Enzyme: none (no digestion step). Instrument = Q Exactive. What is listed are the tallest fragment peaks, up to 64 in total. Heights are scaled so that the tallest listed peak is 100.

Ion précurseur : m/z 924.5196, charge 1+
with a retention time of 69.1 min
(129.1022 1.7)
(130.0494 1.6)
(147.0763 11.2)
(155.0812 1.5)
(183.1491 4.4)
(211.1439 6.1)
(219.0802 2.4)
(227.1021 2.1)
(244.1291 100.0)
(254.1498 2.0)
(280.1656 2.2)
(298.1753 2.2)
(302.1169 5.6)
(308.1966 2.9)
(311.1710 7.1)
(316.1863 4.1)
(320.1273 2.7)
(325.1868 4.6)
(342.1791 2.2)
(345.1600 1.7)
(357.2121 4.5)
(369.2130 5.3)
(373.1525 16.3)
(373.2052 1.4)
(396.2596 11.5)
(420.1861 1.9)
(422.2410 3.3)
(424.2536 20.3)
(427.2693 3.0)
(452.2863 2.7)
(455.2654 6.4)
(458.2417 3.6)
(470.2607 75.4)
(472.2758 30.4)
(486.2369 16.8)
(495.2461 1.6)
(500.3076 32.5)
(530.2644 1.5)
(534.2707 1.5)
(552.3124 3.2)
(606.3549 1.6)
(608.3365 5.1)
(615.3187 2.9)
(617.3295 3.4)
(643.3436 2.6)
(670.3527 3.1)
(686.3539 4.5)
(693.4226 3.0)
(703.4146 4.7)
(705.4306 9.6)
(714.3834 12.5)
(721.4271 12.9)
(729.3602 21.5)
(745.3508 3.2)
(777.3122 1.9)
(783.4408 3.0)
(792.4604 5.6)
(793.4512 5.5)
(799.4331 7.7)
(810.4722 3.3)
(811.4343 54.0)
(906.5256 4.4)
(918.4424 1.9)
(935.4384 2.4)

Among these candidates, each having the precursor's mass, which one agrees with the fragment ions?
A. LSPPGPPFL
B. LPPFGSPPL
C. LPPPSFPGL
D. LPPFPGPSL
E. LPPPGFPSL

LPPFPGPSL, listed as D.

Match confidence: confident
Fragment matches:
183.15	a2
211.14	b2
298.18	y3-H2O
308.20	b3
316.19	y3
342.18	int(PPF)
373.21	y4
427.27	a4
455.27	b4
470.26	y5
552.31	b5
617.33	y6
714.38	y7
811.43	y8